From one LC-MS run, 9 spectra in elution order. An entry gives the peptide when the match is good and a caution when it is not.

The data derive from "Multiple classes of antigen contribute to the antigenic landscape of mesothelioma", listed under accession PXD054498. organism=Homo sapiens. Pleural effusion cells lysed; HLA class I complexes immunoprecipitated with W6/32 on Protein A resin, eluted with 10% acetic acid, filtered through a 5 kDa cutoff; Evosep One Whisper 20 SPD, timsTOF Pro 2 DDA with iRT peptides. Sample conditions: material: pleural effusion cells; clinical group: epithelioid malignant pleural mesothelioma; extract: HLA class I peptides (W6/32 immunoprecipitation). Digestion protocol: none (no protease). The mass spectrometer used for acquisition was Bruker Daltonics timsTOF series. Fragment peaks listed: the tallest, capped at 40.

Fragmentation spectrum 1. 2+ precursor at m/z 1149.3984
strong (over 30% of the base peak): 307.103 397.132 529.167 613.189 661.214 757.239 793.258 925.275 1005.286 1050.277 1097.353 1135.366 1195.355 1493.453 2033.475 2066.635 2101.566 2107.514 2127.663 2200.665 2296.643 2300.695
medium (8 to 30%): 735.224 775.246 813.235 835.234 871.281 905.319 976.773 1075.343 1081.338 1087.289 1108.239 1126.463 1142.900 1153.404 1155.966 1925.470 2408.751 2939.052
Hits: no confident match

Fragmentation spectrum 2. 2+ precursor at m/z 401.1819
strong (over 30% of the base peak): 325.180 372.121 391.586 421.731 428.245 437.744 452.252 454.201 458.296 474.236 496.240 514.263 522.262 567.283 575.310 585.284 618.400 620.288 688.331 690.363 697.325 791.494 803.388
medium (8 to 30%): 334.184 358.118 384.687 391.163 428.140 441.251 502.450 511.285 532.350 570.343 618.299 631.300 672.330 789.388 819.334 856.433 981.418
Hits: not identified

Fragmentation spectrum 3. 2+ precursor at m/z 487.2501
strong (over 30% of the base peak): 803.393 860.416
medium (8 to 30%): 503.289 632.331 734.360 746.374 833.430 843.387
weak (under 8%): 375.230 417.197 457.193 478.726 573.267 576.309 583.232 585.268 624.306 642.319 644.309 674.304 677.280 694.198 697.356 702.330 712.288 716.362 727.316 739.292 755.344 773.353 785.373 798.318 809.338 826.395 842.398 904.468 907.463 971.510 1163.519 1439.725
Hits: {"LNNEGSLNL": "90%"}
Modified residues: none
Cleavages seen: 5 of 8
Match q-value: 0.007
Source protein: Serine/threonine-protein kinase MRCK alpha (CDC42BPA, Q5VT25)
Residues: 1492-1500
Taxon: Homo sapiens
Labelled peaks:
ion	m/z
y8	860.416
y6	632.331
y7	746.374
y8-17	843.387
y5	503.289
b8	842.398

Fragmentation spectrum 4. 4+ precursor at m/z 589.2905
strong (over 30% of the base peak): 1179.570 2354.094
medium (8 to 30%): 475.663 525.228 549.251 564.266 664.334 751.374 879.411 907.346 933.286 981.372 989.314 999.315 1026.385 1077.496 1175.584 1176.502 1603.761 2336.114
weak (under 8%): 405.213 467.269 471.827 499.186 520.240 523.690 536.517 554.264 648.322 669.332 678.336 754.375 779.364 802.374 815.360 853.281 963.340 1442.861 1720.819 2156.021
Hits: unidentified

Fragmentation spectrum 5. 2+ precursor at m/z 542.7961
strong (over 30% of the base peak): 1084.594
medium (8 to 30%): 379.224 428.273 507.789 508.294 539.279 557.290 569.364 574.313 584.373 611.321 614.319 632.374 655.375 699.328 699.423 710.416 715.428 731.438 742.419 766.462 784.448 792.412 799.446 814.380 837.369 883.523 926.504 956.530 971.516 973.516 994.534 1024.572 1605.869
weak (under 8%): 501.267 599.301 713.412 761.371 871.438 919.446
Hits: no reliable match

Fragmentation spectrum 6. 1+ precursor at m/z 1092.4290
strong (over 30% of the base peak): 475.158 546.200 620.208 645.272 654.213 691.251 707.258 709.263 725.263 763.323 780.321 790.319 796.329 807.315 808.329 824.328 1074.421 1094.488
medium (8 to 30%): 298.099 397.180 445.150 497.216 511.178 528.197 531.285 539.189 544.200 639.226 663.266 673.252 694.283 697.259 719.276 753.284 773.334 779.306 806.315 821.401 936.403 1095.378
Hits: {"ANDTGSYVCY": "85%"}
Modified residues: none
Cleavages seen: 4 of 9
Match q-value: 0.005
Source protein: Vascular endothelial growth factor receptor 3 (FLT4, P35916)
Residues: 103-112
Taxon: Homo sapiens
Labelled peaks:
ion	m/z
b8	808.329
b7	709.263
y6	691.251
b8-18	790.319
prec-18	1074.421
b6	546.200
b6-18	528.197
y6-18	673.252

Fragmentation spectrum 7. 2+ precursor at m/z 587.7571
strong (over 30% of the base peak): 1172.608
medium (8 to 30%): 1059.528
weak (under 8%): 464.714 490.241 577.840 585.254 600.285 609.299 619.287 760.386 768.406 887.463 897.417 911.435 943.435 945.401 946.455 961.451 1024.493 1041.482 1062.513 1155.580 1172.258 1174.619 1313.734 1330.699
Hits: no peptide assigned

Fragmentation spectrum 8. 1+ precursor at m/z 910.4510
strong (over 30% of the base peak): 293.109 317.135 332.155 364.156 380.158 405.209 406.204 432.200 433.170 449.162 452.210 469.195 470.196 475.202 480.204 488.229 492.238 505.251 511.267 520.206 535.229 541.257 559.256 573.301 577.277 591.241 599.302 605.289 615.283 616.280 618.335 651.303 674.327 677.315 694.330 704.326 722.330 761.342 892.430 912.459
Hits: {"YELSSAAGL": "85%"}
Modified residues: none
Cleavages seen: 4 of 8
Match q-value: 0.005
Source protein: Nck-associated protein 1 (NCKAP1, Q9Y2A7)
Residues: 959-967
Taxon: Homo sapiens
Labelled peaks:
ion	m/z
b3	406.204
prec-18	892.430
b7-18	704.326
a7	694.330
b2	293.109
b8-18	761.342
b7	722.330
b6	651.303
b4-18	475.202
y6	505.251
y7	618.335

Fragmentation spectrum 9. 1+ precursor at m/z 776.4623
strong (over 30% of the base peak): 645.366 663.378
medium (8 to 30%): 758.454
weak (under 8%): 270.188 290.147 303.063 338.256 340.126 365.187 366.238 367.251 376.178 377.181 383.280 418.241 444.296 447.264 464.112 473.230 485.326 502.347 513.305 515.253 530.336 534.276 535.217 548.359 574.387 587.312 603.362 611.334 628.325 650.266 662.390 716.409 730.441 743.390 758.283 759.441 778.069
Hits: {"IAAKFGGL": "50%"}
Labelled peaks:
ion	m/z
y7	663.378
b7	645.366
prec-18	758.454
b7-17	628.325
prec-17	759.441
b4-18	366.238
int AAKF	418.241
b5-18	513.305